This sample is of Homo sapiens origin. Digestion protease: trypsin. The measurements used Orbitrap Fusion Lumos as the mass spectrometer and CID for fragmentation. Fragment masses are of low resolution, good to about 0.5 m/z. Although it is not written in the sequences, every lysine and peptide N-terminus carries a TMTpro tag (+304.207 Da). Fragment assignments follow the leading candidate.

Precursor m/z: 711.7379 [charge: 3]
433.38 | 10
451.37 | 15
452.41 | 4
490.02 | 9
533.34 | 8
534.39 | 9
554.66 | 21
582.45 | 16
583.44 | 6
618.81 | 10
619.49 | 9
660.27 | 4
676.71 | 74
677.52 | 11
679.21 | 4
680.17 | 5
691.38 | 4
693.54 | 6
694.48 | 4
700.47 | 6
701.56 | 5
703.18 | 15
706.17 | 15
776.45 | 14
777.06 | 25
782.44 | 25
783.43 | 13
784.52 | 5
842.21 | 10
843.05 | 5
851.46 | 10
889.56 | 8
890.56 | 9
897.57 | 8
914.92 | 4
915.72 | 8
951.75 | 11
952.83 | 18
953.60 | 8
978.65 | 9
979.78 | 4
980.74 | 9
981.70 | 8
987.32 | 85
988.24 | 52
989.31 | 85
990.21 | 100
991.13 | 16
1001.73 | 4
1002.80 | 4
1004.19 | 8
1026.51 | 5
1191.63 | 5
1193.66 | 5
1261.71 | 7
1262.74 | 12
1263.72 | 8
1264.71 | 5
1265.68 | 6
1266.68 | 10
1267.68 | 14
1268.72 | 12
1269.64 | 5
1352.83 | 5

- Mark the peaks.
  451.37 y1
582.45 y2
782.44 y4
897.57 y5
1026.51 y6
851.46 y9(2+)
978.65 b3
490.02 b3(2+)
554.66 b4(2+)
618.81 b5(2+)
676.71 b6(2+)
776.45 b8(2+)
693.54 y3-H2O
703.18 b7-H2O(2+)
842.21 b9(2+) or y9-H2O(2+)
706.17 precursor-H2O(3+)
452.41 y1 isotope
583.44 y2 isotope
783.43 y4 isotope
979.78 b3 isotope

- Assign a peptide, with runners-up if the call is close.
  QKLEEDAEMK
Confidence: confident

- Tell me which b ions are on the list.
  b3, b4, b5, b6 and b8.

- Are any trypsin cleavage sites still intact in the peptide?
  1, C-terminal to K2.

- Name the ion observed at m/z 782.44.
  m/z 782.44 is assigned as y4, that is, the last 4 residues (AEMK), charge 1+.

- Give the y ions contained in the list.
  y1, y2, y4, y5, y6 and y9.